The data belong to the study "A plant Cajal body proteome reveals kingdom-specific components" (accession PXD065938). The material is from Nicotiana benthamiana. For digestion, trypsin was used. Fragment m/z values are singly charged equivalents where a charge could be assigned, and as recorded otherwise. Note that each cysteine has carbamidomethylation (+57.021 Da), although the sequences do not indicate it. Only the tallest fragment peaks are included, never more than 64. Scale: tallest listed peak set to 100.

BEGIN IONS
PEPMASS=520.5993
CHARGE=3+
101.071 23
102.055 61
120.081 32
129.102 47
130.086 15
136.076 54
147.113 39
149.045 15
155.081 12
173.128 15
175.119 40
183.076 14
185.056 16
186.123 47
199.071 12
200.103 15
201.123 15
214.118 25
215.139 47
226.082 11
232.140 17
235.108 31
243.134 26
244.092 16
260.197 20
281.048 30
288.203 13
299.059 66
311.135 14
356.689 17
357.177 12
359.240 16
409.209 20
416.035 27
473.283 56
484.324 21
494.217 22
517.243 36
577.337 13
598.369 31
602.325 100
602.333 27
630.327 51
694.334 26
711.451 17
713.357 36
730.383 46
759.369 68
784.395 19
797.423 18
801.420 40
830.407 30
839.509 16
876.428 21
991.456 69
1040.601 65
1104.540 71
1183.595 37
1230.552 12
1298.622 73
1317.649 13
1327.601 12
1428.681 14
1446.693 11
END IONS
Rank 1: KLCDIEAQENALR - 99%
Calculated monoisotopic mass: 1558.7773 Da | Intensity explained: 35% | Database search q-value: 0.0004 | Measured neutral mass: 1558.776 Da
Peaks accounted for: 175.119 y1; 288.203 y2; 359.240 y3; 473.283 y4; 602.325 y5; 730.383 y6; 801.420 y7; 517.243 b4; 630.327 b5; 759.369 b6; 830.407 b7; 713.357 y6-NH3; 356.689 y6-H2O²⁺; 784.395 y7-NH3; 602.333 a5; 101.071 immonium Q; 102.055 immonium E